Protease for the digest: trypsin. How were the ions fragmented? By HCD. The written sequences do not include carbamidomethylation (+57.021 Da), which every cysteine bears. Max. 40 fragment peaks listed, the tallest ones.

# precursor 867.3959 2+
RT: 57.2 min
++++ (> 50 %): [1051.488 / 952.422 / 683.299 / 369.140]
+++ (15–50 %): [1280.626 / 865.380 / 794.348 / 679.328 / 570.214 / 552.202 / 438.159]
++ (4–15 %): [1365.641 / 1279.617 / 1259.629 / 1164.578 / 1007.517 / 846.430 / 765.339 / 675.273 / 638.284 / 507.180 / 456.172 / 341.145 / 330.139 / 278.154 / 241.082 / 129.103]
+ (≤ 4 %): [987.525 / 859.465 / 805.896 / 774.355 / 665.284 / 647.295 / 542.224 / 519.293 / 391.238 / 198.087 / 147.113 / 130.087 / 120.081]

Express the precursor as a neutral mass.
Take the m/z, subtract 1.00728, multiply what remains by 2, and you get 1732.777 Da.

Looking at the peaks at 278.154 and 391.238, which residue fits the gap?
The spacing comes out at 113.084. That corresponds to leucine or isoleucine (L/I), residue mass 113.084.

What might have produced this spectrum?
(-17.03)-QEQSNIVSADCQIMK (99%)

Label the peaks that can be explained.
952.422 y8, 1051.488 y9, 683.299 b6, 369.140 b3, 570.214 b5, 552.202 b5-H2O, 438.159 b4-H2O, 794.348 y6, 679.328 y5, 865.380 y7, 1164.578 y10, 129.103 y1-H2O, 456.172 b4, 330.139 int QSN, 241.082 b2, 278.154 y2, 1365.641 y12, 341.145 a3, 765.339 b7-NH3, 147.113 y1, 665.284 b6-H2O, 391.238 y3, 519.293 y4, 130.087 y1-NH3

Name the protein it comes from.
Zinc finger homeobox protein 4 (ZFHX4, Q86UP3), residues 1791 to 1805.